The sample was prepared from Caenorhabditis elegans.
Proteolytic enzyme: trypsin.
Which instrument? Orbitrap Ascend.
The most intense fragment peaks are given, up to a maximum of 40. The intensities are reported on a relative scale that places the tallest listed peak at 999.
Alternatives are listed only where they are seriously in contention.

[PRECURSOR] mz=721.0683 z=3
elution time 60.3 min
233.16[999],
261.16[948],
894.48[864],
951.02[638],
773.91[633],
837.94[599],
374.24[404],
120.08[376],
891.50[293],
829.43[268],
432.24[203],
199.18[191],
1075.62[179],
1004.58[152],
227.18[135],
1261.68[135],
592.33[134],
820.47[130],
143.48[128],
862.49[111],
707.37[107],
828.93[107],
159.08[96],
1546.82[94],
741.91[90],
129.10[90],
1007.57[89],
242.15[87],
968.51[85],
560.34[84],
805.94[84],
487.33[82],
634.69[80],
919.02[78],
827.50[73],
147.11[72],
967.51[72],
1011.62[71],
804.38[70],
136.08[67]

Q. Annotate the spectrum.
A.
120.08,Imm-F
129.10,y1-H2O
147.11,y1
199.18,int(LI-CO)
227.18,int(LI)
233.16,a2
242.15,int(LQ)
261.16,b2
374.24,b3
432.24,y4
487.33,b4
560.34,y5
707.37,y6
741.91,y14-CH4SO 2+
773.91,y14 2+
805.94,y15-CH4SO 2+
820.47,y7
827.50,y8-CH4SO
828.93,y15-H2O 2+
829.43,y15-NH3 2+
837.94,y15 2+
891.50,y8
894.48,y16 2+
919.02,y17-CH4SO 2+
951.02,y17 2+
1004.58,y9
1007.57,y18 2+
1011.62,y10-CH4SO
1075.62,y10
1261.68,y11
1546.82,y14

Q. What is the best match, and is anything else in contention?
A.
#1 FLILQGEVE[Carbamidomethyl]AIALM[Oxidation]KPTSK: 0.90

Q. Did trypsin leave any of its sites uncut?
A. Count: 0.